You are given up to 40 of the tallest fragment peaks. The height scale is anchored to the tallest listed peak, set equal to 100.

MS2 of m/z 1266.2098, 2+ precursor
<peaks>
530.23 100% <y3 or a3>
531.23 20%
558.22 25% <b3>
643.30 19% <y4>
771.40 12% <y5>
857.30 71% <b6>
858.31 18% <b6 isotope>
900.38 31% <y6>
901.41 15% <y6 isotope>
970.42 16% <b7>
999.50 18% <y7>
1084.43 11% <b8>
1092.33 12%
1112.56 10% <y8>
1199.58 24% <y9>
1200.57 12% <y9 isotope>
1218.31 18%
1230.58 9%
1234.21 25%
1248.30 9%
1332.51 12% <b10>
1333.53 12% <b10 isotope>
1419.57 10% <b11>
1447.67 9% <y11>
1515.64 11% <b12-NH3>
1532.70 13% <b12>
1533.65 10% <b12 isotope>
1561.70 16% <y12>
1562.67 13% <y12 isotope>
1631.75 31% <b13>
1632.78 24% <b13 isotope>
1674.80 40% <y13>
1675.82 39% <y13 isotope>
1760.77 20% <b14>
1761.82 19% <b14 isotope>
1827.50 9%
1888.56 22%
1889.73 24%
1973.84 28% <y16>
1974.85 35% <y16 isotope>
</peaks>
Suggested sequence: [+229.1629]-ISQPSDINTFSLVEQLPGK[+229.1629]
Match probability: 99%
Calculated monoisotopic mass: 2530.4048 Da; Explained intensity: 83%; Protein: Phosphatidylinositol 4-phosphate 3-kinase C2 domain-containing subunit beta (PIK3C2B, O00750); Location: 183-201; Taxon: Homo sapiens; Precursor neutral mass: 2530.405 Da; Residues the ladder does not order: I1-Q3, P4-D6, T9-F10, L16-K19

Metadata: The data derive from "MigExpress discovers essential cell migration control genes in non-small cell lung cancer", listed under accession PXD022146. Source organism: Homo sapiens. The sample: material: cultured cells (cell lysate); medium: RPMI with 10% FBS. The enzyme used for digestion was trypsin. Note that the data were acquired on Orbitrap Fusion Lumos with CID fragmentation. Fragment masses are of low resolution, good to about 0.5 m/z.